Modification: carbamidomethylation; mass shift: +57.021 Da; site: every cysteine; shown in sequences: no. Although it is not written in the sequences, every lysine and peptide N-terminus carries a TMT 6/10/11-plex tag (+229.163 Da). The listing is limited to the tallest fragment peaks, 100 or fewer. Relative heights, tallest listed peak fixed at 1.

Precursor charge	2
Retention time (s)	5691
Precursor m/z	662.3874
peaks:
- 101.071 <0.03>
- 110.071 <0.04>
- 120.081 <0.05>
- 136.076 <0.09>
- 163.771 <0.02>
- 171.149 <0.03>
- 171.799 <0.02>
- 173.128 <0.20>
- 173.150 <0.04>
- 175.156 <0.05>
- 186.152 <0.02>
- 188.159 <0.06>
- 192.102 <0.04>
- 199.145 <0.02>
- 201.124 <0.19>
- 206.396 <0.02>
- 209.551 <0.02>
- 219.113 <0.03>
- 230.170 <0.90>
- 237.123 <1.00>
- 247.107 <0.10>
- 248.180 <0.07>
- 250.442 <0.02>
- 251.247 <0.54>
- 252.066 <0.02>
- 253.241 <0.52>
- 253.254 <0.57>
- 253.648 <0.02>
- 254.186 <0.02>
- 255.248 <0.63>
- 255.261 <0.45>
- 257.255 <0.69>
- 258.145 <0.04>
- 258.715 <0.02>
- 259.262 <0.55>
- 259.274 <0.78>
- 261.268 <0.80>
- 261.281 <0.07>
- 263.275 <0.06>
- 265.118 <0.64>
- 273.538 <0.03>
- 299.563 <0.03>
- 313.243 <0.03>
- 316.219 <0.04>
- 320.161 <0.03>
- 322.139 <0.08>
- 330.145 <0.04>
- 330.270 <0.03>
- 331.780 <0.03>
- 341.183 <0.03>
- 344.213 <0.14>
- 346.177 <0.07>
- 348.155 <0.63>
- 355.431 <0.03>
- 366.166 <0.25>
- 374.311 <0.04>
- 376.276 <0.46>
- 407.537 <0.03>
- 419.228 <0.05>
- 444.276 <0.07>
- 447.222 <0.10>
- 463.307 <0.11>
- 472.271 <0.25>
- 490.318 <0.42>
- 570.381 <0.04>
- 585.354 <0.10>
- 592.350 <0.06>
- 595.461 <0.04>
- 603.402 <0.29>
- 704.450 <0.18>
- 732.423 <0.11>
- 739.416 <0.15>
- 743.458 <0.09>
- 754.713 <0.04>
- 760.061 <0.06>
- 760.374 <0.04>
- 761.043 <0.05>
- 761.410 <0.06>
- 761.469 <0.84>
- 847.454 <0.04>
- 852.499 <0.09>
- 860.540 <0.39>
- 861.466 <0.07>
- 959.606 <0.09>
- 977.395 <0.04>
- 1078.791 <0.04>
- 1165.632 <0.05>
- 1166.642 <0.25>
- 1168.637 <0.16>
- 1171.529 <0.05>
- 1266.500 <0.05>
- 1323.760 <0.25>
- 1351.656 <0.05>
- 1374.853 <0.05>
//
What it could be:
* NQLFESK - highly likely
Modifications: only the fixed ones
Elemental formula: C54[13C]8H100N12[15N]2O17
Share of listed intensity explained: 18%
Bond coverage: 6 of 6
From protein: Ubiquinol-cytochrome c reductase core subunit 2 (MGAL_10B022994, A0A8B6BL03)
Residues: 127-133
Protein's organism: Mytilus galloprovincialis
Measured neutral mass: 1322.760 Da
Order not fixed by the main ion series: none
Fragment annotation: Imm-Q = 101.071, Imm-F = 120.081, cleaved tag = 230.170, a1 = 316.219, b1 = 344.213, y1 = 376.276, a2 = 444.276, y2 = 463.307, b2 = 472.271, b3 = 585.354, y3 = 592.350, b4 = 732.423, y4 = 739.416, y5 = 852.499, b5 = 861.466, precursor = 1323.760

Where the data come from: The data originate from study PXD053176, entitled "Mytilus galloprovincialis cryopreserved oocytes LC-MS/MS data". The sample was taken from Mytilus galloprovincialis. Sample details: material: oocytes; multiplexed conditions: seawater control, DMSO 1.5 M, ethylene glycol 1.5 M, each cryoprotectant with flash freezing or monitored slow freezing; fraction: 6. For digestion, trypsin was used. Acquisition was done on LTQ Orbitrap Elite.